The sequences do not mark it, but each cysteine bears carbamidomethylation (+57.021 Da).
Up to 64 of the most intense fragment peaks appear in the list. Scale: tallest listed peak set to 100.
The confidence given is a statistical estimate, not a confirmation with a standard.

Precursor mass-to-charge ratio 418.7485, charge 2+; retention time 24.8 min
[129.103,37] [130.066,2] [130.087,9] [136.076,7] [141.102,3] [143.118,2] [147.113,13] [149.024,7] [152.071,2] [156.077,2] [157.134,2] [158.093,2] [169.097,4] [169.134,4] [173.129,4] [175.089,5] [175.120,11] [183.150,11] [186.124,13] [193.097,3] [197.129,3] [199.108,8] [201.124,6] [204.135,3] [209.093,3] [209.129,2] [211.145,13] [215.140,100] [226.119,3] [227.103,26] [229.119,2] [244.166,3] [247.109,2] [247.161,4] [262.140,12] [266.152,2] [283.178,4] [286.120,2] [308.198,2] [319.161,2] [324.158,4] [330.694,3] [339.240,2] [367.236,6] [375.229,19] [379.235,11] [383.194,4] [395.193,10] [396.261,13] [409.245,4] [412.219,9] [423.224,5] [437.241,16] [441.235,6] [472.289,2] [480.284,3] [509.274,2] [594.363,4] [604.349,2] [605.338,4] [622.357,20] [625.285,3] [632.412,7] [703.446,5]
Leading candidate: GKPLPEPV - very likely, 95%
Modifications: none
Calculated mass: 835.4804 Da
Precursor error: +2.5 ppm
From protein: Cell adhesion molecule 2 (CADM2, Q8N3J6)
Specificity: one end was not made by the enzyme
Order not shown by the fragments: G1-K2, P7-V8
Identified fragments:
169.097	b(2)-NH3
186.124	b(2)
197.129	y(2)-H2O
215.140	y(2)
247.161	b(5)++
266.152	b(3)-NH3
283.178	b(3)
308.198	PLP internal
324.158	PEP internal
339.240	KPL internal
379.235	b(4)-NH3
396.261	b(4)
423.224	y(4)-H2O
437.241	PLPE internal
441.235	y(4)
594.363	a(6)
604.349	b(6)-H2O
622.357	b(6)

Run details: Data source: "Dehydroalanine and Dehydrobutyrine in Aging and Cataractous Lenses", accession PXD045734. The sample originates from Homo sapiens. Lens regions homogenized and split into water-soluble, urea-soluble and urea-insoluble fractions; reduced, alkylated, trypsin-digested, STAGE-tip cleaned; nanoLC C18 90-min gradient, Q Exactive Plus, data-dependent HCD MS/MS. Sample conditions: material: lens fiber cells; extract: urea-insoluble fraction. The enzyme used for digestion was trypsin. The technique used to fragment the peptides was HCD.